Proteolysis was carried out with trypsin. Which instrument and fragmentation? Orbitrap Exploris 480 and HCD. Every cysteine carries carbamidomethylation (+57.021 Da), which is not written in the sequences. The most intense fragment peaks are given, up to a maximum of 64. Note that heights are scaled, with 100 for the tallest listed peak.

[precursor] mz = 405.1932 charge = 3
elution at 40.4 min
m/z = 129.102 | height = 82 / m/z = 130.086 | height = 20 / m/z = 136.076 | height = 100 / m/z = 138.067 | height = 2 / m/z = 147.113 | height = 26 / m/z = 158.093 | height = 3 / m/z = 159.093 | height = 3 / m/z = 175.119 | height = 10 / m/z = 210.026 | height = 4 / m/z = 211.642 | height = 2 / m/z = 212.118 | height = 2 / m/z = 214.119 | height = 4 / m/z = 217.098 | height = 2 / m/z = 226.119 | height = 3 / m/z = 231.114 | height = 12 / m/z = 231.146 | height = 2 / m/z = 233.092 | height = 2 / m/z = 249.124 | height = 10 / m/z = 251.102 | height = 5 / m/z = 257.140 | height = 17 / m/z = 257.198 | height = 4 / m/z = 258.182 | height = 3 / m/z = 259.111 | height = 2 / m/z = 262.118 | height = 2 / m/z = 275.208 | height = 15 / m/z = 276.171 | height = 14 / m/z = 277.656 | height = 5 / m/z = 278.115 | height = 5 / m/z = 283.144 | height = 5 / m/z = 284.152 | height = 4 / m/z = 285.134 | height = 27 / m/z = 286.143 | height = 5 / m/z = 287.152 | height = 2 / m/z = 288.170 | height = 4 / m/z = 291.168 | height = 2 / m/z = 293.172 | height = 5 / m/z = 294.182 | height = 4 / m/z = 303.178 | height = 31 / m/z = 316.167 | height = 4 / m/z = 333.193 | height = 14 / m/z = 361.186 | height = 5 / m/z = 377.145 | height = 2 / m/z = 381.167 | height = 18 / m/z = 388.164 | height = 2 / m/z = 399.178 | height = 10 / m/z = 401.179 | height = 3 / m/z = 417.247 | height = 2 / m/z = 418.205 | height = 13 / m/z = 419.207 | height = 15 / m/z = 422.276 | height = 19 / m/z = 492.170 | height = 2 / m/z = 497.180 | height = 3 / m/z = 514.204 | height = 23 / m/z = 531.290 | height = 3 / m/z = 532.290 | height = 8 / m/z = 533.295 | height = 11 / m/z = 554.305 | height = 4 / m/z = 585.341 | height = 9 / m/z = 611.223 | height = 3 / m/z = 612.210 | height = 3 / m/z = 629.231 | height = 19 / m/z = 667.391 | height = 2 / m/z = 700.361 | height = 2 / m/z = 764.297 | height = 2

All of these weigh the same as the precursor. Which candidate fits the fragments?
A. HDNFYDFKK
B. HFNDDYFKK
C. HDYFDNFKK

B
Matched b and y ions per candidate: 6 for A, 11 for B and 4 for C.

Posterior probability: 99%
Assignments:
129.10,y1-H2O+
130.09,y1-NH3+
136.08,immonium Y
147.11,y1+
211.64,y3++
257.14,a2+
257.20,y2-H2O+
258.18,y2-NH3+
262.12,int FN
275.21,y2+
276.17,int FK
285.13,b2+
293.17,y4++
377.15,int FND
381.17,b3-H2O+
399.18,b3+
422.28,y3+
492.17,int FNDD
497.18,b4-NH3+
514.20,b4+
585.34,y4+
611.22,b5-H2O+
612.21,b5-NH3+
629.23,b5+
700.36,y5+